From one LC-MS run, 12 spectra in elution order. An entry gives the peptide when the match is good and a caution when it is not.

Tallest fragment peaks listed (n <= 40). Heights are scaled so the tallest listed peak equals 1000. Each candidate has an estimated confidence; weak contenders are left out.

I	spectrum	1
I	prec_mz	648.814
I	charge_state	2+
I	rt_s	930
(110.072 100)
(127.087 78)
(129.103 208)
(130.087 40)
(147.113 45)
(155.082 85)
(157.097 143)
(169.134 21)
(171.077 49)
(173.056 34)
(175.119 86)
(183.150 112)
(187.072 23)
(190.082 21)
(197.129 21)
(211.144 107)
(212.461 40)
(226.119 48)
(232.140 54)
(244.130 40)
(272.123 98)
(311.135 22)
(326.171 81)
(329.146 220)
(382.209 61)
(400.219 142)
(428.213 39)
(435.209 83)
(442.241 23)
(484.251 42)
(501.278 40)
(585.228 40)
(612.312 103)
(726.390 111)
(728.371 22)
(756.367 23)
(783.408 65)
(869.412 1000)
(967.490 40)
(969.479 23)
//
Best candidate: GVDGVP(ox)GSP(ox)GPP(ox)GR (0.70)
Identified fragments: int(GP-CO) 127.09; a2 129.10; int(GP) 155.08; b2 157.10; int(P(ox)G) 171.08; int(DG) 173.06; y1 175.12; y2 232.14; a3 244.13; b3 272.12; b4-H2O 311.14; b4 329.15; a5 400.22; b5 428.21; y9++ 435.21; y4 442.24; y6 612.31; y8 756.37; y9 869.41

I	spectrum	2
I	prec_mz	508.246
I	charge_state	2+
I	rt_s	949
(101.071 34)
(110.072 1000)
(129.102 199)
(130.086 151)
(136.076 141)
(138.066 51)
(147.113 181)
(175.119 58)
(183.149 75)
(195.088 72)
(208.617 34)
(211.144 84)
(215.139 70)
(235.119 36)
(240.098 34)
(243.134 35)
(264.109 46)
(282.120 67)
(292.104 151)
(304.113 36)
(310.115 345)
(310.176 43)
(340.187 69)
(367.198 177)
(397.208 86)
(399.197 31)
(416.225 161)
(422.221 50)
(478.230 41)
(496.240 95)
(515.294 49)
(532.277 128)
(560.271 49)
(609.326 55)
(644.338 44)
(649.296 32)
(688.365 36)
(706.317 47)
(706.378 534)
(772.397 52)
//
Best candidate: DGHPLEGYK (0.99)
Explained intensity: 84%
Bonds covered: 7 of 8
Identified fragments: H immonium 110.07; y1-H2O 129.10; y1-NH3 130.09; Y immonium 136.08; y1 147.11; int(PL-CO) 183.15; int(GH) 195.09; int(PL) 211.14; int(LE-CO) 215.14; int(HP) 235.12; int(LE) 243.13; a3 282.12; b3-H2O 292.10; b3 310.12; y2 310.18; int(PLE) 340.19; y3 367.20; int(PLEG) 397.21; y7++ 422.22; y4-H2O 478.23; y4 496.24; int(PLEGY) 560.27; y5 609.33; b6 649.30; y6-H2O 688.37; b7 706.32; y6 706.38

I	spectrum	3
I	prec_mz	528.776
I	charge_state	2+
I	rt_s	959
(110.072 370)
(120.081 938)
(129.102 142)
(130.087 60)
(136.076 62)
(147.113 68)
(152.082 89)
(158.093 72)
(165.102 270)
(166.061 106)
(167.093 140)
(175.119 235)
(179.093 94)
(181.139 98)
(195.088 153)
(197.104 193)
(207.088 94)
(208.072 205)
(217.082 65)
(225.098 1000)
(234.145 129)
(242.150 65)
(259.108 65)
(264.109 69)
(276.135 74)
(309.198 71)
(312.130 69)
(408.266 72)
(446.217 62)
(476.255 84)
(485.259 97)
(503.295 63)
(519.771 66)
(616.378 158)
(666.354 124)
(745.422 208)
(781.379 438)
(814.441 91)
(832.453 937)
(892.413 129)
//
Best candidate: SHSELQISR (0.99)
Explained intensity: 51%
Bonds covered: 6 of 8
Identified fragments: H immonium 110.07; y1-NH3 158.09; y1 175.12; a2 197.10; b2-H2O 207.09; int(SE) 217.08; b2 225.10; int(LQ) 242.15; b3 312.13; y8-H2O++ 476.26; y8++ 485.26; y4 503.30; parent-H2O++ 519.77; y5 616.38; y6 745.42; y7-H2O 814.44; y7 832.45

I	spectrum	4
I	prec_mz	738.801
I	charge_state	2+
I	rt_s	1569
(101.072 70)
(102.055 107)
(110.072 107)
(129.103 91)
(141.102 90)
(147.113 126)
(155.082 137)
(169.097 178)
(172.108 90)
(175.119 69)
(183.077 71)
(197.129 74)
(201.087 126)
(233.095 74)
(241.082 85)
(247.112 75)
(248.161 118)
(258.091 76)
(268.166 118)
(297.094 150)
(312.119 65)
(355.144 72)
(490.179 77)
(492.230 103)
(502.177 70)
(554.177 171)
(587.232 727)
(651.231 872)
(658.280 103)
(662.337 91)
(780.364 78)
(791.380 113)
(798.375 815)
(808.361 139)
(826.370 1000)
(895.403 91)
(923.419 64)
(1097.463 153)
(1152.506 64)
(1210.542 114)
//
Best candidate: ERDEAGPAPPC(cam)M(ox)M (0.45) or ERDEAGPAPPC(cam)MM(ox) (0.30)
The site of the modification is ambiguous.
Identified fragments, assuming the first: a1 102.06; y2-CH4SO 233.10; y2 297.09; int(PPC(cam)) 355.14; y4-CH4SO 490.18; int(PPC(cam)M(ox)) 502.18; y4 554.18; y5-CH4SO 587.23; y5 651.23; b6 658.28; a8 798.38; b8-H2O 808.36; b8 826.37; b9 923.42

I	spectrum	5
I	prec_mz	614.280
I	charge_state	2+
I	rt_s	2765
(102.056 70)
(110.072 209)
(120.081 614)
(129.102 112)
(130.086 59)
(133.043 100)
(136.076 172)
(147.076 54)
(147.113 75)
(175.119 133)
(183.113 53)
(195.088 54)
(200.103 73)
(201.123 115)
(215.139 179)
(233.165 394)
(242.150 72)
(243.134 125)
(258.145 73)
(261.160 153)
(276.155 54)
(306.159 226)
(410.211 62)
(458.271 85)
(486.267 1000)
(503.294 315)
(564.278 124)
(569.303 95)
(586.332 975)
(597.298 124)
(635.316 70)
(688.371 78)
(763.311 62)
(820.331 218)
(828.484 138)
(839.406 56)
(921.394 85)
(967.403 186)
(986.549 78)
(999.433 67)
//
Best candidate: IFFGGGEEDEK (0.99)
Explained intensity: 30%
Bonds covered: 5 of 10
Identified fragments: E immonium 102.06; F immonium 120.08; y1-H2O 129.10; y1-NH3 130.09; y1 147.11; a2 233.17; y2-H2O 258.15; b2 261.16; y2 276.16; y7 763.31; y8 820.33; y9 967.40

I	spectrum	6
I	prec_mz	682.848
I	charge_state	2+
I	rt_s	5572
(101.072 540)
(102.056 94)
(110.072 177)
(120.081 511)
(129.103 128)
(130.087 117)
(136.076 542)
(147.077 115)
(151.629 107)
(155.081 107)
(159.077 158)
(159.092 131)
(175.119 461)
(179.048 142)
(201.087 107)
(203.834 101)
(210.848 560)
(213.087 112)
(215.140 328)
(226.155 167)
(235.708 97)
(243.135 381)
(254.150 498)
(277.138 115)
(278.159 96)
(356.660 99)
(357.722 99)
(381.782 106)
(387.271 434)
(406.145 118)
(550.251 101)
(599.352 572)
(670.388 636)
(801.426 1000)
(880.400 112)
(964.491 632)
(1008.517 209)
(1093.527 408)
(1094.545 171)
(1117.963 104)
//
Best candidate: GTIEYMAPDIVR (0.99)
Explained intensity: 59%
Bonds covered: 8 of 11
Identified fragments: E immonium 102.06; Y immonium 136.08; b2 159.08; y1 175.12; int(PD) 213.09; int(TI) 215.14; int(IE) 243.14; b3-H2O 254.15; y3 387.27; y5 599.35; y6 670.39; y7 801.43; y8 964.49; y9 1093.53

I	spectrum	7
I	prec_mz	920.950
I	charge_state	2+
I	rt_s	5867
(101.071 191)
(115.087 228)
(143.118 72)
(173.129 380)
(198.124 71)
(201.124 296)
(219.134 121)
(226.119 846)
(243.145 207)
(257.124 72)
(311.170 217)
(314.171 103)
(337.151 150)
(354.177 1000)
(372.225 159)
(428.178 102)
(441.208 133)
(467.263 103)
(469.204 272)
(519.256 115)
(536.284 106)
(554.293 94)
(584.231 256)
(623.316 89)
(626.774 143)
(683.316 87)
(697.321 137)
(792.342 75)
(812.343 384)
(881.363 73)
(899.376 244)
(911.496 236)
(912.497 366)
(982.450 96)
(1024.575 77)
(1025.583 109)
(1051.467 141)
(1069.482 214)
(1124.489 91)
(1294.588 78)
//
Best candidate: VAPQQDDLDSPQQISIS (0.90)
Explained intensity: 15%
Bonds covered: 4 of 16
Identified fragments: Q immonium 101.07; a2 143.12; y2-H2O 201.12; y2 219.13; b9 982.45; b10-H2O 1051.47; b10 1069.48; b12 1294.59

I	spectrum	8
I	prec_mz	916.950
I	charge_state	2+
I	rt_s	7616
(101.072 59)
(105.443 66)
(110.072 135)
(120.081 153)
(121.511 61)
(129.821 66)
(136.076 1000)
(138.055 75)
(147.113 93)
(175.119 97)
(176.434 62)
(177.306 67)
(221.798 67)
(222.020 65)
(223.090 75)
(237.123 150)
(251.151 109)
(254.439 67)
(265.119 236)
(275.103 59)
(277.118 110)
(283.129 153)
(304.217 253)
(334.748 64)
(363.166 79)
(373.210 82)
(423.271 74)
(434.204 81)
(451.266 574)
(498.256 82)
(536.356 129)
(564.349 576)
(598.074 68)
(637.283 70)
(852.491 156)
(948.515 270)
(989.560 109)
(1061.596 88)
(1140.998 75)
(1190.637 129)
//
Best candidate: SILHIPSAELEDSGTYT (0.90)
Explained intensity: 59%
Bonds covered: 6 of 16
Identified fragments: H immonium 110.07; Y immonium 136.08; int(LH) 251.15; y2-H2O 265.12; y2 283.13; a4 423.27; b4 451.27; int(PSAEL) 498.26; a5 536.36; b5 564.35; b9 948.52; b10 1061.60; b11 1190.64

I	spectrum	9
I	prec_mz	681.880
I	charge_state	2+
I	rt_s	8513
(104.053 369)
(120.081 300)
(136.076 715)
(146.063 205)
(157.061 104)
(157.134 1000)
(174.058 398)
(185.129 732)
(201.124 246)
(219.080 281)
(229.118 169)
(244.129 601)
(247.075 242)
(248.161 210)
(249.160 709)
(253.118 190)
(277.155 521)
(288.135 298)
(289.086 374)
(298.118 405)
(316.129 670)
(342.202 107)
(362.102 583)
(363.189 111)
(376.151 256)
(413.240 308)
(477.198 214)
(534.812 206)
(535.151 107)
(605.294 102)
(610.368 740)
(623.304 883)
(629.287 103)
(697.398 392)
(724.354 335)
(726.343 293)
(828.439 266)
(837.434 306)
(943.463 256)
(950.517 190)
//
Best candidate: AIIDILTPYDTK (0.99)
Explained intensity: 38%
Bonds covered: 7 of 11
Identified fragments: Y immonium 136.08; a2 157.13; b2 185.13; y2 248.16; int(IID) 342.20; y3 363.19; int(PYD) 376.15; b4 413.24; int(TPYD) 477.20; y5-H2O 605.29; y5 623.30; y6 724.35; y7 837.43; y8 950.52

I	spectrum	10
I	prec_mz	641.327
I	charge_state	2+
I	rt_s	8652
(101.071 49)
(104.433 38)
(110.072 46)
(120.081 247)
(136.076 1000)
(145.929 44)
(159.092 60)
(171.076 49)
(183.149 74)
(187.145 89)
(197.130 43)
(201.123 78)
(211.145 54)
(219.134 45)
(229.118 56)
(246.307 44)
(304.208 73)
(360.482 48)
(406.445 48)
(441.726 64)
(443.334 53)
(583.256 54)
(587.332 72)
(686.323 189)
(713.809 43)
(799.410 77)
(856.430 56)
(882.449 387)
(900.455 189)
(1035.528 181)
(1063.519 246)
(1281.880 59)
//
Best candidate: RWDLDLTYVT (0.85)
Explained intensity: 67%
Bonds covered: 4 of 9
Identified fragments: Y immonium 136.08; W immonium 159.09; y2-H2O 201.12; y2 219.13; int(DL) 229.12; b7-H2O++ 441.73; b5 686.32; b6 799.41; b7-H2O 882.45; b7 900.46; a8 1035.53; b8 1063.52

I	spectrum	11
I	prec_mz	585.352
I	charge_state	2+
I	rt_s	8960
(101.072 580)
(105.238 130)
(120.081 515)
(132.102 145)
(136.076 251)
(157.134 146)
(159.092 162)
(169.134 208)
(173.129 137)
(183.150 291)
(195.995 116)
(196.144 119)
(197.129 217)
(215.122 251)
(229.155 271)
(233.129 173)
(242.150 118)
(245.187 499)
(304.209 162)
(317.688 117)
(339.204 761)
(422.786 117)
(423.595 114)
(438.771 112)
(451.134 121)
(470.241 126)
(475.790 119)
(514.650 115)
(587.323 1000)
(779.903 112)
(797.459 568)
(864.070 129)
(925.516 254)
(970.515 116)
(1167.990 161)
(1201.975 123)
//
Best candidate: KIDVMPIQIL (0.75)
Identified fragments: Q immonium 101.07; y1 132.10; y2 245.19; b3-H2O 339.20; int(MPIQ) 470.24; b5 587.32; b7 797.46; b8 925.52

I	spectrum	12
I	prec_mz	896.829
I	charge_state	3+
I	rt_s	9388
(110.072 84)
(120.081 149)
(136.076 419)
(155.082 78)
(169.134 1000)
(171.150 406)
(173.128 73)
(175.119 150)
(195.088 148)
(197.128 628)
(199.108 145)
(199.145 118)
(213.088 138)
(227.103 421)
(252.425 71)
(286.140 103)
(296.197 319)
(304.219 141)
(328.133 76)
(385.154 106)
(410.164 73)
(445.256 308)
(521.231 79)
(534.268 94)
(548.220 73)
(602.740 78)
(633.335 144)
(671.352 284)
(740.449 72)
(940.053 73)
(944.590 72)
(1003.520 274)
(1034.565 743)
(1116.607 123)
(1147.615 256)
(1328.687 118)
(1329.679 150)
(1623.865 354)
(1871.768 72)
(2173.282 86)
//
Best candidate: VVPVPEPPLHPVVPDLPSSVVFPDR (0.90)
Explained intensity: 77%
Bonds covered: 11 of 24
Identified fragments: H immonium 110.07; F immonium 120.08; int(VP-CO) 169.13; a2 171.15; y1 175.12; int(VP) 197.13; int(PE-CO) 199.11; b2 199.15; int(PD) 213.09; int(PE) 227.10; b3 296.20; int(PPLH) 445.26; y4 534.27; y5 633.34; int(PEPPLH) 671.35; y9 1003.52; y19++ 1034.57; y10 1116.61; y21++ 1147.62; y12 1328.69; y12 iso1 1329.68; y15 1623.87

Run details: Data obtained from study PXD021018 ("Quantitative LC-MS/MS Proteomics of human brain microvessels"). Material from Homo sapiens was analysed. Brain microvessel protein solubilised with sodium deoxycholate, FASP digestion with Lys-C and trypsin, C18 desalting; 180 min reversed-phase gradient on UltiMate 3000 nanoLC coupled to Q Exactive HF, positive mode data-dependent acquisition. The sample was digested using trypsin. Spectra were acquired by HCD fragmentation; the instrument was Q Exactive HF.